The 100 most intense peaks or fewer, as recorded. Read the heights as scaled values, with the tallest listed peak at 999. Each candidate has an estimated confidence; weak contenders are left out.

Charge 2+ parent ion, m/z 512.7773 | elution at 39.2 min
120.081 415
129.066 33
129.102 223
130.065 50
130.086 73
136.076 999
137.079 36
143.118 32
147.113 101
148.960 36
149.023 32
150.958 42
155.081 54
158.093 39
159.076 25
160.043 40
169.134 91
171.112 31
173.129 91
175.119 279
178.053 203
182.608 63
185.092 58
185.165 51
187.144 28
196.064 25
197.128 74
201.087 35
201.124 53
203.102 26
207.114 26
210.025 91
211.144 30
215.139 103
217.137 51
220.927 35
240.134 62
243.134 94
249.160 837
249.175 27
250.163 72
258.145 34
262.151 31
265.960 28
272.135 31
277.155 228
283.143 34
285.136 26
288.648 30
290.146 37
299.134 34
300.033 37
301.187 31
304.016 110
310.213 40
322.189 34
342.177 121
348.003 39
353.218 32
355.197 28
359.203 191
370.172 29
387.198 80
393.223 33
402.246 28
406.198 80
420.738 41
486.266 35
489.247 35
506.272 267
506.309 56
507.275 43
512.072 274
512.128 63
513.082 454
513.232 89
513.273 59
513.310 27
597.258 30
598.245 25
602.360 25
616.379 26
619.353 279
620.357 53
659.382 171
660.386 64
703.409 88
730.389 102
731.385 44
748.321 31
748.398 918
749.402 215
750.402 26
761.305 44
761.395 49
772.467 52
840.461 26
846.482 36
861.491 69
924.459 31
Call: YIEIFPSR
Est. probability: 99%
Elemental formula: C49H73N11O13; Error: +1.1 ppm; Cleavages seen: 7 of 7; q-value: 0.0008; Organism: Homo sapiens; Order taken from the database: none
What each peak is: 175.119 = y1, 262.151 = y2, 359.203 = y3, 506.272 = y4, 619.353 = y5, 748.398 = y6, 861.491 = y7, 277.155 = b2, 406.198 = b3, 158.093 = y1-17, 342.177 = y3-17, 489.247 = y4-17, 730.389 = y6-18, 249.160 = a2, 185.092 = internal-PS, 215.139 = internal-IE-28, 243.134 = internal-IE, 120.081 = Imm-F, 136.076 = Imm-Y, 137.079 = Imm-Y+i, 250.163 = a2+i, 507.275 = y4+i, 620.357 = y5+i, 731.385 = y6-18+i, 749.402 = y6+i, 750.402 = y6+2i

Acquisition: The sample originates from Homo sapiens. The sample: material: oocyte (single cell); time: metaphase II; treatment: in vivo maturation. enzyme=trypsin. For these measurements the instrument was Q Exactive HF and fragmentation was done by HCD.